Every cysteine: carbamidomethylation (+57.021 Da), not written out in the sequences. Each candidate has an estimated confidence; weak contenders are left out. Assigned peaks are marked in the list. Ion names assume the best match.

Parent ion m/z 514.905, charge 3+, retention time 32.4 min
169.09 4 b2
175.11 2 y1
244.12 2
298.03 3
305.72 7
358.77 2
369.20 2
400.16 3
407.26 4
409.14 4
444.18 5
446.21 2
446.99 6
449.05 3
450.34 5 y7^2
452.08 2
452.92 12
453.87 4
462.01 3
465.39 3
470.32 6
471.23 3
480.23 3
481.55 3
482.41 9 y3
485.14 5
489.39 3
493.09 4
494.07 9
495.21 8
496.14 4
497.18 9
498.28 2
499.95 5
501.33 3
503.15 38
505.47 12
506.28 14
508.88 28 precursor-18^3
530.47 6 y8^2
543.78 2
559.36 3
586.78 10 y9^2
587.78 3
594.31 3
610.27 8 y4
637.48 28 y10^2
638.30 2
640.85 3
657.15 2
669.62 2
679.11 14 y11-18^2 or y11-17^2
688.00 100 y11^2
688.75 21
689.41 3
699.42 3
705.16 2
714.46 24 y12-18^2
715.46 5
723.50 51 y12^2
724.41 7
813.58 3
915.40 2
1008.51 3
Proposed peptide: PATTICSSDKFCR
How sure: high
Mods: only the fixed ones; Formula: C63H103N19O22S2; Calculated mass: 1541.6966 Da; Share of listed intensity explained: 52%; Cleavages seen: 9 of 12; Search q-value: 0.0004; Specificity: one end was not made by the enzyme

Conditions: Organism(s): Canis lupus familiaris. Conditions of this sample: treatment: GST-galectin 8 pull-down; extract: apical biotinylation and two-step affinity purification. Enzyme: trypsin. Recorded with CID fragmentation (instrument: LTQ Orbitrap Elite). The fragment scans are low resolution (about ±0.5 m/z).